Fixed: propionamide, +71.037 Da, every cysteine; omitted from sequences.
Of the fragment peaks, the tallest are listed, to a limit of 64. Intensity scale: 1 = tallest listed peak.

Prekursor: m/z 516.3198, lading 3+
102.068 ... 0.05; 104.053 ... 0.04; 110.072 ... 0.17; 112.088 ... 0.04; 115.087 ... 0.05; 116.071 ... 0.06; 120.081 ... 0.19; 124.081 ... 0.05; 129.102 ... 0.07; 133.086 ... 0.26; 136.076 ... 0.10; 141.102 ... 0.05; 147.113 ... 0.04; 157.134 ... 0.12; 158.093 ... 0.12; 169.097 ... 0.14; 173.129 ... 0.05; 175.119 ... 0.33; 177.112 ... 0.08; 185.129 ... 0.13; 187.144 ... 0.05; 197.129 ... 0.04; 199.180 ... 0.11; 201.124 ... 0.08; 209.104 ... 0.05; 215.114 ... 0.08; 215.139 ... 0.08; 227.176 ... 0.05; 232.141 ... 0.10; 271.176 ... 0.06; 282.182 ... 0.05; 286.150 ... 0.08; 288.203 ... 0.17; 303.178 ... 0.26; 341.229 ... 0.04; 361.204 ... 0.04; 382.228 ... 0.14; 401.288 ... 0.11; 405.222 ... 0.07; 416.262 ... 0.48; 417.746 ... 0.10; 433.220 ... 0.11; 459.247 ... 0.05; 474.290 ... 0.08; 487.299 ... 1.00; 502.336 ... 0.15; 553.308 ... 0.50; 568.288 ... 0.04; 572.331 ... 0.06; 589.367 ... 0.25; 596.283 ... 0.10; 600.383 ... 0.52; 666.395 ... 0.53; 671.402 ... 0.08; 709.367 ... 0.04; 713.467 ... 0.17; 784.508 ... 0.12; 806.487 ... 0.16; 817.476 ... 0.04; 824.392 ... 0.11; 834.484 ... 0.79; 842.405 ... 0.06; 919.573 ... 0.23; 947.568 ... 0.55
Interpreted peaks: 175.119 is y1 +R | 232.141 is y2 +G | 303.178 is y3 +A | 416.262 is y4 +L | 487.299 is y5 +A | 600.383 is y6 +I | 713.467 is y7 +L | 784.508 is y8 +A | 185.129 is b2 +AL | 341.229 is b3 +R | 553.308 is b5 +PD | 666.395 is b6 +I | 382.228 is b7++ +P | 834.484 is b8 +A | 417.746 is b8++ | 947.568 is b9 +L | 474.290 is b9++ | 158.093 is y1-NH3 | 215.114 is y2-NH3 | 286.150 is y3-NH3 | 157.134 is a2 | 806.487 is a8 | 919.573 is a9 | 141.102 is internal PA-CO | 169.097 is internal PA | 199.180 is internal LI-CO | 227.176 is internal LI | 282.182 is internal IPA | 112.088 is immonium R-NH3
Shortlist:
1. ALRPDIPALIALAGR, 0.99
Modified residues: none | Formula: C70H123N21O18 | Explained intensity: 70% | Cleavages seen: 12 of 14
Further peaks fit a co-eluting peptide: ELAHYLDISTLLR, charge 3, m/z 515.29; its peaks: 288.203 is y2 | 401.288 is y3 | 502.336 is y4 | 589.367 is y5 | 817.476 is y7 | 842.405 is b7

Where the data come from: The digest was prepared with trypsin. Instrument: Q Exactive.